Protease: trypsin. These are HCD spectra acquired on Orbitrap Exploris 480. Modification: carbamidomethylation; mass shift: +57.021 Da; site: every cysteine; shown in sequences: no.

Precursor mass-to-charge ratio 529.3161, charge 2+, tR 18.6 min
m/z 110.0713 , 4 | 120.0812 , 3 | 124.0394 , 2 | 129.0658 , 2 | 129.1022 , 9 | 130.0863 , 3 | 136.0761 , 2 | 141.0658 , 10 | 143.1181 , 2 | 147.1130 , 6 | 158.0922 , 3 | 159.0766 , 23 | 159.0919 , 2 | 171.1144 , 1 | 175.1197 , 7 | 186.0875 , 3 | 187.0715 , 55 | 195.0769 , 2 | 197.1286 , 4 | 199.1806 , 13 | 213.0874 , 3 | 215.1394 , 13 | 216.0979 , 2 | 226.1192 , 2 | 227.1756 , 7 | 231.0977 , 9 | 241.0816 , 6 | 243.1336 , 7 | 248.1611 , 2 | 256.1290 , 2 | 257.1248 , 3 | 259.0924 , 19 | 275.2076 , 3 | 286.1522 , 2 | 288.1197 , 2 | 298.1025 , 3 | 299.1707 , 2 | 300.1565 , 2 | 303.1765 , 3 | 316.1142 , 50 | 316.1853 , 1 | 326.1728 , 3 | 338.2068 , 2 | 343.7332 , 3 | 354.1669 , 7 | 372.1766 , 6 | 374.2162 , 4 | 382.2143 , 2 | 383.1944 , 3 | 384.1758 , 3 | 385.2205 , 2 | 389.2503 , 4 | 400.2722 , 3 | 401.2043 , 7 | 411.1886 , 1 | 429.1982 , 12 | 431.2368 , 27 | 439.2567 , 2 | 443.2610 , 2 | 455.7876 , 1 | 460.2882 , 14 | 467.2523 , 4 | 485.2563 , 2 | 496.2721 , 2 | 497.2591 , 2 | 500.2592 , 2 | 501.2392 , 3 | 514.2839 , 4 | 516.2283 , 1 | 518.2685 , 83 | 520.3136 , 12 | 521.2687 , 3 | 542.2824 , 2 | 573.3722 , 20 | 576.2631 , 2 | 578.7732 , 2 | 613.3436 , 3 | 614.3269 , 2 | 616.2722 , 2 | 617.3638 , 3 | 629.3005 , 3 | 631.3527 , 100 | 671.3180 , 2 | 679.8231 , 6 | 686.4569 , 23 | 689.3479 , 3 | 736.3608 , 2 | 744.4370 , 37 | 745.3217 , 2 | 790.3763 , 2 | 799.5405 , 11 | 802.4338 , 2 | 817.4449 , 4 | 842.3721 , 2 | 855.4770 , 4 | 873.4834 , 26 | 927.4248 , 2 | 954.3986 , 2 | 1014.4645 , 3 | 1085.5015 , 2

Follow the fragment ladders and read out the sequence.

The precursor appears at m/z 529.3161 with charge 2+; its neutral mass is 1056.618 Da.

y ions, from the C-terminus, starting at water plus a proton (19.018):
y1 147.1130: +128.0952 = K
y2 275.2076: +128.0946 = K
y3 389.2503: +114.0427 = N
y4 460.2882: +71.0379 = A
y5 573.3722: +113.0840 = L/I
y6 686.4569: +113.0847 = L/I
y7 799.5405: +113.0836 = L/I
Whole peptide (MH+) minus the last y ion: 258.08 = a mass that would fit E + E

The b-ion series, read from the N-terminus, with a start of 1.007 (one proton):
b2 259.0924: +258.0851 = a mass that would fit E + E
b3 372.1766: +113.0842 = L/I
b4 485.2563: +113.0797 = L/I

These singly charged ions give only part of the sequence: <258.0851>LLLANKK. L is written for L/I.

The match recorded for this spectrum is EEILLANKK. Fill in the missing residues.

258.0851 Da is EE, whose residues add up to 258.085.
Its calculated mass is 1056.618 Da, and the precursor gives 1056.618.

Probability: 99%
Peak identities: y1-H2O = 129.1022, y1-NH3 = 130.0863, y1 = 147.1130, a2 = 231.0977, b2-H2O = 241.0816, b2 = 259.0924, y2 = 275.2076, y6++ = 343.7332, b3-H2O = 354.1669, b3 = 372.1766, y3 = 389.2503, y7++ = 400.2722, y4-NH3 = 443.2610, y8-H2O++ = 455.7876, y4 = 460.2882, b4-H2O = 467.2523, b4 = 485.2563, parent-H2O++ = 520.3136, y5 = 573.3722, y6 = 686.4569, y7 = 799.5405